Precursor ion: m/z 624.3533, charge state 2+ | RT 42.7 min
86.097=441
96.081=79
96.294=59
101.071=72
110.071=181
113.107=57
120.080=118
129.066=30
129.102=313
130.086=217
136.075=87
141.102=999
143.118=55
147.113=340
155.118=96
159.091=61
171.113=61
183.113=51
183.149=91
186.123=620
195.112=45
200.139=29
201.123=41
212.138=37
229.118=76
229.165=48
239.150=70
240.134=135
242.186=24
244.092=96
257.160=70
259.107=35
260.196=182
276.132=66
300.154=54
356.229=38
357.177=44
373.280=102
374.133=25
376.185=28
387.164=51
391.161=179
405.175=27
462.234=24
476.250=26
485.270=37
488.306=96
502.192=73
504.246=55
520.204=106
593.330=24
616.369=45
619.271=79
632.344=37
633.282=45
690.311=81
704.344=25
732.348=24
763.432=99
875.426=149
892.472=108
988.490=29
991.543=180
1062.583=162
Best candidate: (+57.02)-KAVEFQDILK (confidence 75%); K(+57.02)AVEFQDILK (confidence 15%)
Localization is not certain.
Source protein: Aspartate ammonia-lyase (aspA, Q8XDS0)
Taxon: Escherichia coli
Fragment matches for the leading candidate: 86.097 is L/I immonium | 101.071 is Q immonium | 120.080 is F immonium | 129.102 is y1-H2O | 130.086 is y1-NH3 | 143.118 is AV-CO internal | 147.113 is y1 | 171.113 is AV internal | 186.123 is b1 | 201.123 is VE-CO internal | 229.118 is VE internal | 229.165 is a2 | 239.150 is b2-H2O | 240.134 is b2-NH3 | 242.186 is y2-H2O | 244.092 is QD internal | 257.160 is b2 | 260.196 is y2 | 276.132 is FQ internal | 300.154 is AVE internal | 356.229 is b3 | 357.177 is QDI internal | 373.280 is y3 | 376.185 is VEF internal | 387.164 is EFQ-H2O internal | 391.161 is FQD internal | 405.175 is EFQ internal | 485.270 is b4 | 488.306 is y4 | 504.246 is VEFQ internal | 520.204 is EFQD internal | 616.369 is y5 | 632.344 is b5 | 763.432 is y6 | 875.426 is b7 | 892.472 is y7 | 991.543 is y8 | 1062.583 is y9

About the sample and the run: Sample origin: Escherichia coli. The protein sample was treated with trypsin for digestion. Setup: Q Exactive, HCD.